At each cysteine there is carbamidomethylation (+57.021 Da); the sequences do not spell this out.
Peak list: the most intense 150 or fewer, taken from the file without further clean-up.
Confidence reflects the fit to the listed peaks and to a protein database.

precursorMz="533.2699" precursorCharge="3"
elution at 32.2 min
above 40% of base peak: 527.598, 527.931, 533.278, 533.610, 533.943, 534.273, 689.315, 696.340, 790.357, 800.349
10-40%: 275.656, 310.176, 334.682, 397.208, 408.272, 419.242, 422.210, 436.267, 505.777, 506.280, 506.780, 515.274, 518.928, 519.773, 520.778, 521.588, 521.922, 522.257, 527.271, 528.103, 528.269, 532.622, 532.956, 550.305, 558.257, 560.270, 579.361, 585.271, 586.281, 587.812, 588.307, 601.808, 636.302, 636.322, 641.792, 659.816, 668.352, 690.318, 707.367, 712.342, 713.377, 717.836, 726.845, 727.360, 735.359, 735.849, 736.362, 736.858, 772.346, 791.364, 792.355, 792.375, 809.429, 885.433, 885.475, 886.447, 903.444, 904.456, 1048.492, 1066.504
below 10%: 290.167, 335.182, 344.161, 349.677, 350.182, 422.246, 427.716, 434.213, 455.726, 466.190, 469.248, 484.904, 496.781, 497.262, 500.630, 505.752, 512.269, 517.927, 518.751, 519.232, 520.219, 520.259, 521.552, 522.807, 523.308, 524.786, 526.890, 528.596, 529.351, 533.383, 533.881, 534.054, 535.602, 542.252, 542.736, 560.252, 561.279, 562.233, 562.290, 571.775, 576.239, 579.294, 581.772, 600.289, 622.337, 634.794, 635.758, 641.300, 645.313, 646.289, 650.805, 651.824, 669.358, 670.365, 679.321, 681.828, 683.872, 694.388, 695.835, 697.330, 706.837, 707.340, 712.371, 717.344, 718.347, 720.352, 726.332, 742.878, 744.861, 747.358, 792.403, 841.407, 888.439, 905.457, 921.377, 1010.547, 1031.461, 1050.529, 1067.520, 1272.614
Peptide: KGLHNYLT[Dehydrated]EYSYK
Reliability: 0.80
Alternative assignments: none
Neutral mass: 1596.788 Da
Fragment assignments:
| m/z | ion |
|---|---|
| 275.656 | b5^2 |
| 310.176 | y2 |
| 397.208 | y3 |
| 408.272 | a4 |
| 419.242 | b4-NH3 |
| 422.210 | internal-GLHN |
| 434.213 | y7-H2O^2 |
| 436.267 | b4 |
| 519.773 | b9^2 |
| 527.271 | precursor-H2O^3 |
| 527.598 | precursor-NH3^3 |
| 527.931 | precursor-NH3^3 M+1 |
| 528.269 | precursor-NH3^3 M+2 |
| 542.252 | y4-H2O |
| 550.305 | b5 |
| 560.270 | y4 |
| 581.772 | y9^2 |
| 636.302 | b11-NH3^2 |
| 641.300 | y10-H2O^2 |
| 641.792 | y10-NH3^2 |
| 689.315 | y5 |
| 690.318 | y5 M+1 |
| 696.340 | b6-NH3 |
| 706.837 | y11^2 |
| 707.340 | y11^2 M+1 |
| 713.377 | b6 |
| 717.344 | b12-H2O^2 |
| 717.836 | b12-NH3^2 |
| 726.845 | y12-NH3^2 |
| 735.359 | y12^2 |
| 772.346 | y6 |
| 809.429 | b7-NH3 |
| 885.433 | y7 |
| 1031.461 | y8-NH3 |
| 1048.492 | y8 |

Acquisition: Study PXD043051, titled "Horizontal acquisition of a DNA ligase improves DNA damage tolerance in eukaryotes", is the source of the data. In terms of species, the sample is from Adineta vaga. Sample conditions: material: whole animal soluble protein extract. For digestion, trypsin was used. Note that the instrument was timsTOF Pro.